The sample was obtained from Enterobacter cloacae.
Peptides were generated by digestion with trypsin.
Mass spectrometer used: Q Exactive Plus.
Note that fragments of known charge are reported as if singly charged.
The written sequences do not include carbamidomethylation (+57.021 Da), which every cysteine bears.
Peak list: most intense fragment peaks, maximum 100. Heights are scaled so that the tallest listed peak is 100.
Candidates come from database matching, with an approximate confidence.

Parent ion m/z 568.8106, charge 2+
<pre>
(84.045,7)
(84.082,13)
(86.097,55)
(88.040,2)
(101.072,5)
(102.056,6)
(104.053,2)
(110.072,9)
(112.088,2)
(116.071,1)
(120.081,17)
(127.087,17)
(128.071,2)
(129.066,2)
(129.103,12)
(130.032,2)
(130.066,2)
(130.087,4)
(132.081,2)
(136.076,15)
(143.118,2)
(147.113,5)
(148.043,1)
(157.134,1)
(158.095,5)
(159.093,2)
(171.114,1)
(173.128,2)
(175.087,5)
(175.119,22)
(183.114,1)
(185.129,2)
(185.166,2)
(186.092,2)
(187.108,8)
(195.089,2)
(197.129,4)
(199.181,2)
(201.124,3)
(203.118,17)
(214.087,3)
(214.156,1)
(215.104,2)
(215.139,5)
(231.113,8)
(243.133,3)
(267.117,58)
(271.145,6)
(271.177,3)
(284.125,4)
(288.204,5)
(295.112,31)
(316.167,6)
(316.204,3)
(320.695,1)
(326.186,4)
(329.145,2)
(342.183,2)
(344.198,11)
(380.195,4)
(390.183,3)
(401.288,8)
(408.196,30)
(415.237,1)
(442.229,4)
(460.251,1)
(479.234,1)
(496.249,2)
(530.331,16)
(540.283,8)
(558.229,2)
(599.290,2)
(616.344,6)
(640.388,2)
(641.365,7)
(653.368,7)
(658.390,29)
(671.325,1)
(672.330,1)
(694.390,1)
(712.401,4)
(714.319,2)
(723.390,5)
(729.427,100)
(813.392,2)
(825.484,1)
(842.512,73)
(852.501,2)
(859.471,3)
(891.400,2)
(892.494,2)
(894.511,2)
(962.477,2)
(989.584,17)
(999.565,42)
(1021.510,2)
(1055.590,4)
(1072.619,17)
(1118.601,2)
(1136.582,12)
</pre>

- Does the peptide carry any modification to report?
  Yes, record oxidation on M1.

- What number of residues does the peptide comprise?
  It contains 9 residues.

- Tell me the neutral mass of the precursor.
  With 1.00728 as the proton mass, (m/z − 1.00728) × 2 = 1135.607 Da.

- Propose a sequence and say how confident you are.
  1. M[Oxidation]FLAQEIIR 0.99

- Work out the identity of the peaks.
  immonium E-H2O (84.045); immonium L/I (86.097); immonium Q (101.072); immonium E (102.056); immonium M (104.053); immonium R-NH3 (112.088); immonium F (120.081); int(LA-CO) (157.134); y1-NH3 (158.095); y1 (175.119); int(LA) (185.129); int(EI-CO) (215.139); b2-CH4SO (231.113); int(EI) (243.133); a2 (267.117); y2-NH3 (271.177); y2 (288.204); b2 (295.112); y5-H2O++ (320.695); int(AQE) (329.145); b3-CH4SO (344.198); b3-H2O (390.183); y3 (401.288); b3 (408.196); b4-CH4SO (415.237); int(LAQE) (442.229); b4 (479.234); y4 (530.331); y5-NH3 (641.365); y5 (658.390); y6-NH3 (712.401); y6 (729.427); y7-NH3 (825.484); y7 (842.512); y8 (989.584)

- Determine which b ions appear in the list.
  b2, b3 and b4.

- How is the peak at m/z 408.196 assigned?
  The peak at m/z 408.196 is b3: the first 3 residues (MFL), charge 1+.

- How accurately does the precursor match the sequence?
  With a calculated m/z of 568.8103, the error comes to +0.6 ppm.

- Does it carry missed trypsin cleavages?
  No missed cleavages.